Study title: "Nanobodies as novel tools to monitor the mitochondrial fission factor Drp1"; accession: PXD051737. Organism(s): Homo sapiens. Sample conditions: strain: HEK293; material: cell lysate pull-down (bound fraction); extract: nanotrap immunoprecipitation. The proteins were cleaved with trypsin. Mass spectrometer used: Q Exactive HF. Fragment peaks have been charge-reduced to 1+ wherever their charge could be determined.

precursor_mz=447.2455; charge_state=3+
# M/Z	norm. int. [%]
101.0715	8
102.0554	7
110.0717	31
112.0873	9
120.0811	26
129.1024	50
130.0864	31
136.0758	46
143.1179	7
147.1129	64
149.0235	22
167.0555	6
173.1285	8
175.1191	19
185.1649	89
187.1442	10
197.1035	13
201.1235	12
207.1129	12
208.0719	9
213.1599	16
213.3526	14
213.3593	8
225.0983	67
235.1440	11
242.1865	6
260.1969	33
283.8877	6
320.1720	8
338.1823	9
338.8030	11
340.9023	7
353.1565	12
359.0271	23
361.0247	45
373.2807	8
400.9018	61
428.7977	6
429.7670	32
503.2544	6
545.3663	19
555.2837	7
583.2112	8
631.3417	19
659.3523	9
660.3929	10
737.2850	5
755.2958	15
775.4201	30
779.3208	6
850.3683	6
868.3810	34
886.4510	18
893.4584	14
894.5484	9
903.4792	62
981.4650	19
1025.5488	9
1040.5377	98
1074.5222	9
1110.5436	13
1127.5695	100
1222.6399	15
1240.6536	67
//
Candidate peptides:
  VLSHQDDTALLK [almost certain]
Modifications: none
Chemical formula: C58H98N16O20
Calculated mass: 1338.7143 Da
Precursor mass error: +0.3 ppm
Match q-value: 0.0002
Protein: Cullin-5 (CUL5, Q93034)
Residues: 80-91
Taxon: Homo sapiens
Order not shown by the fragments: T8-A9
Ion assignments: 1127.57 y10 | 1040.54 y9 | 185.16 a2 | 225.10 int SH | 1240.65 y11 | 147.11 y1 | 903.48 y8 | 129.10 y1-H2O | 260.20 y2 | 110.07 immonium H | 130.09 y1-NH3 | 775.42 y7 | 545.37 y5 | 886.45 y8-NH3 | 213.16 b2 | 1222.64 y11-H2O | 197.10 int SH-CO | 1110.54 y10-NH3 | 353.16 int SHQ | 201.12 int LS | 660.39 y6 | 187.14 y3++ | 338.18 int LSH | 101.07 immonium Q | 173.13 int LS-CO | 373.28 y3 | 320.17 int LSH-H2O | 555.28 y10-H2O++ | 242.19 y2-H2O